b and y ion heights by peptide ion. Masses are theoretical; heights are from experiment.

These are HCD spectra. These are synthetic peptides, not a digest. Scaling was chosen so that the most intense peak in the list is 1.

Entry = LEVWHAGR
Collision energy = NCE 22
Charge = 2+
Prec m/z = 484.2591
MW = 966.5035
Mass	Relative intensity	label
175.119	0.10	y1
232.140	0.12	y2
243.134	0.91	b2
303.178	0.21	y3
313.662	0.17	y5^2
342.202	0.30	b3
363.196	1.00	y6^2
427.717	0.33	y7^2
440.236	0.62	y4
528.282	0.08	b4
626.316	0.84	y5
665.341	0.13	b5
725.384	0.69	y6
854.427	0.10	y7

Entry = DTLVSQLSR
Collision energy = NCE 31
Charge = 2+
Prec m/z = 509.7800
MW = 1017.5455
Mass	Relative intensity	label
175.119	0.05	y1
217.082	0.18	b2
262.151	0.06	y2
295.666	0.01	y5^2
330.166	0.15	b3
345.201	0.01	y6^2
375.235	0.06	y3
401.743	0.01	y7^2
429.234	0.02	b4
503.294	0.08	y4
516.266	0.01	b5
590.326	1.00	y5
689.394	0.66	y6
802.478	0.25	y7

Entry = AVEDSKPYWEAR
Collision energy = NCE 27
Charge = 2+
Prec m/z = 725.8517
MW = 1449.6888
Mass	Relative intensity	label
171.113	0.17	b2
175.119	0.06	y1
246.156	0.20	y2
415.182	0.07	b4
502.214	0.11	b5
518.764	0.13	y8^2
576.278	0.16	y9^2
630.309	0.07	b6
640.799	0.36	y10^2
690.333	0.11	y11^2
821.394	1.00	y6
949.489	0.05	y7
1036.521	0.14	y8
1151.548	0.10	y9
1205.547	0.10	b10
1280.591	0.14	y10

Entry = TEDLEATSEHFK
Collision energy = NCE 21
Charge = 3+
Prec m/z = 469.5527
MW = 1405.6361
Mass	Relative intensity	label
147.113	0.02	y1
216.124	0.01	y3^2
231.098	0.35	b2
280.645	0.01	y4^2
294.181	0.04	y2
324.161	0.02	y5^2
346.124	0.07	b3
374.685	0.06	y6^2
410.203	0.06	y7^2
431.240	0.03	y3
459.209	0.03	b4
474.725	0.09	y8^2
531.267	0.11	y9^2
557.238	0.01	b10^2
560.283	0.03	y4
588.251	0.04	b5
588.780	1.00	y10^2
630.773	0.01	b11^2
647.315	0.13	y5
653.302	0.23	y11^2
659.288	0.03	b6
748.362	0.10	y6
760.336	0.01	b7
819.400	0.11	y7
948.442	0.06	y8

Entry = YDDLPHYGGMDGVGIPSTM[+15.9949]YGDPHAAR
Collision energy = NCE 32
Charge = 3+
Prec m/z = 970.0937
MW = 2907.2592
Mass	Relative intensity	label
175.119	0.09	y1
227.630	0.02	y4^2
246.156	0.04	y2
276.156	0.04	y5^2
279.098	0.03	b2
317.193	0.05	y3
394.124	0.10	b3
443.712	0.02	y8^2
454.252	0.02	y4
507.209	0.02	b4
517.230	0.03	y9^2
551.305	1.00	y5
567.753	0.05	y10^2
659.796	0.28	y12^2
661.261	0.03	b12^2
666.332	0.04	y6
716.338	0.01	y13^2
723.353	0.12	y7
741.320	0.06	b6
886.417	0.17	y8
904.384	0.07	b7
1033.452	0.05	y9
1084.480	0.06	y21^2
1134.500	0.03	y10
1149.467	0.03	b10
1221.532	0.04	y11
1264.494	0.04	b11
1318.584	0.25	y12
1321.515	0.11	b12
1420.584	0.04	b13
1477.605	0.21	b14
1590.689	0.09	b15

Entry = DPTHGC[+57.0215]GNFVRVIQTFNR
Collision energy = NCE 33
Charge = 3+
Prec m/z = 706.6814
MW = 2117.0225
Mass	Relative intensity	label
175.119	0.06	y1
213.087	0.05	b2
289.162	0.01	y2
314.135	0.03	b3
436.230	0.01	y3
451.194	0.03	b4
508.215	0.01	b5
517.299	0.01	y8^2
537.278	0.02	y4
566.833	0.02	y9^2
640.367	0.02	y10^2
665.337	0.03	y5
670.812	0.01	b12^2
697.389	0.02	y11^2
725.899	0.08	y12^2
727.354	0.01	b13^2
778.421	0.04	y6
791.383	0.01	b14^2
805.915	0.16	y13^2
834.425	1.00	y14^2
877.489	0.04	y7
902.955	0.39	y15^2
953.479	0.18	y16^2

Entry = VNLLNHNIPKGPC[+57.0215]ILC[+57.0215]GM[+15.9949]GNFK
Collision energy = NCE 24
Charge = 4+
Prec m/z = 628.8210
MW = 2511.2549
Mass	Relative intensity	label
147.113	0.09	y1
214.119	0.47	b2
294.181	0.06	y2
327.203	0.15	b3
335.155	0.03	y6^2
403.219	0.04	b7^2
408.224	0.02	y3
415.170	0.26	y7^2
440.287	0.03	b4
459.761	0.07	b8^2
465.246	0.14	y4
471.712	0.16	y8^2
486.594	0.21	b13^3
524.289	0.02	b14^3
612.281	0.08	y5
615.327	0.02	b16^3
649.372	0.02	b12^2
653.651	0.06	y17^3
669.302	0.58	y6
685.307	0.03	y12^2
691.389	0.02	b6
691.666	0.07	y18^3
729.388	0.51	b13^2
767.055	0.47	y20^3
785.930	0.43	b14^2
789.390	0.04	b21^3
797.881	0.26	y14^2
805.069	0.46	y21^3
829.333	1.00	y7
842.472	0.10	b15^2
854.423	0.03	y15^2
911.444	0.06	y16^2
918.516	0.63	b8
942.417	0.24	y8

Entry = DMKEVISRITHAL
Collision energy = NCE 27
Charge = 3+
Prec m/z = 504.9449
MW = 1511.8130
Mass	Relative intensity	label
132.102	0.50	y1
203.139	0.44	y2
247.075	0.06	b2
340.198	0.05	y3
455.777	0.09	y8^2
480.253	0.05	b8^2
569.833	0.73	y10^2
587.318	0.12	b10^2
633.880	1.00	y11^2
655.848	0.88	b11^2
691.366	0.22	b12^2
699.400	0.07	y12^2

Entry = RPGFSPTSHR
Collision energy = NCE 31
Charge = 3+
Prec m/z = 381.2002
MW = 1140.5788
Mass	Relative intensity	label
156.593	0.04	y2^2
175.119	0.50	y1
200.109	0.05	y3^2
250.632	0.06	y4^2
254.161	0.13	b2
273.145	0.06	b5^2
299.159	0.30	y5^2
311.183	0.53	b3
312.178	0.27	y2
321.672	0.02	b6^2
342.675	0.02	y6^2
399.210	0.81	y3
458.251	0.85	b4
484.241	0.02	b9^2
500.258	1.00	y4
545.283	0.90	b5
597.310	0.62	y5
642.336	0.01	b6
684.342	0.06	y6
831.411	0.01	y7

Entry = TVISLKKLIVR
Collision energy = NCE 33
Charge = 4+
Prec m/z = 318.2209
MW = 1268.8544
Mass	Relative intensity	label
175.119	0.95	y1
201.123	0.22	b2
274.187	0.54	y2
387.271	0.38	y3
478.834	0.37	y8^2
500.355	0.80	y4
628.450	1.00	y5
756.545	0.62	y6

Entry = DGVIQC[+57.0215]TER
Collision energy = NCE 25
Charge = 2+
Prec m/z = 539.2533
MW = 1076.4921
Mass	Relative intensity	label
173.056	0.08	b2
175.119	0.05	y1
272.124	0.98	b3
304.162	0.04	y2
347.153	0.08	y5^2
385.208	0.18	b4
403.695	0.49	y6^2
405.209	0.09	y3
453.229	0.08	y7^2
481.740	0.01	y8^2
513.267	0.03	b5
565.240	0.49	y4
673.297	0.01	b6
693.298	1.00	y5
774.345	0.01	b7
806.383	0.94	y6
903.388	0.01	b8
905.451	0.02	y7
962.472	0.01	y8